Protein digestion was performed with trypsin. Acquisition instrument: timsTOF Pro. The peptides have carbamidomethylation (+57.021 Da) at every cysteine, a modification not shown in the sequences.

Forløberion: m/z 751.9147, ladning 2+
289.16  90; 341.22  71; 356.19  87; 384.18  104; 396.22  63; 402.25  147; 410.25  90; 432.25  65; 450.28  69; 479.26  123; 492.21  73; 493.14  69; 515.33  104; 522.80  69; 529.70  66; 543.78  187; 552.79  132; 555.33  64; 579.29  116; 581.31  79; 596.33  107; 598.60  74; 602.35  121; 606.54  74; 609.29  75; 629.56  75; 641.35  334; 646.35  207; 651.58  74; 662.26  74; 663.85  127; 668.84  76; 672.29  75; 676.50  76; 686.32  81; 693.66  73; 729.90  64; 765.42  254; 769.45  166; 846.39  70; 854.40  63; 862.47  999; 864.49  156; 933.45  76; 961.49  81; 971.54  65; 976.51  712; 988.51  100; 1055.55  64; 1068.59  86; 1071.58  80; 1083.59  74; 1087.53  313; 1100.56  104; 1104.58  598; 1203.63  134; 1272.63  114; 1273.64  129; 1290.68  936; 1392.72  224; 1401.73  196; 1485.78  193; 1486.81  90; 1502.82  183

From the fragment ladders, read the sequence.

The 2+ precursor at m/z 751.9147 corresponds to a neutral mass of 1501.815 Da.

y ladder from the C-terminus, baseline water + proton = 19.018:
y2 289.16: +270.14 = a mass that would fit N + R
y3 402.25: +113.09 = L/I
y4 515.33: +113.08 = L/I
y5 602.35: +87.02 = S
y6 765.42: +163.07 = Y
y7 862.47: +97.05 = P
y8 976.51: +114.04 = N
y9 1104.58: +128.07 = Q
y10 1203.63: +99.05 = V
y11 1290.68: +87.05 = S
Whole peptide (MH+) minus the last y ion: 212.14 = a mass that would fit L/I + V

From a start of one proton (1.007), the b ions read from the N-terminal end:
b? 641.35: +640.34 = a gap, left open
b? 988.51: +347.16 = a gap, left open

The steps fix [212.14]SVQNPYSLL[270.14], where a mass stands for residues that they leave open. Any L could be I.

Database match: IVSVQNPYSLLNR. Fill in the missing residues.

The gap of 212.14 is IV, calculated 212.152.
The gap of 270.14 is NR, calculated 270.144.
The peptide's calculated mass is 1501.825 Da.

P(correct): 0.99
Identified fragments:
- 289.16: y2
- 402.25: y3
- 515.33: y4
- 602.35: y5
- 765.42: y6
- 862.47: y7
- 976.51: y8
- 1104.58: y9
- 552.79: y9^2+
- 1203.63: y10
- 1290.68: y11
- 641.35: b6
- 988.51: b9
- 1087.53: y9-NH3
- 1273.64: y11-NH3
- 1083.59: b10-H2O
- 1502.82: p
- 341.22: int. LLN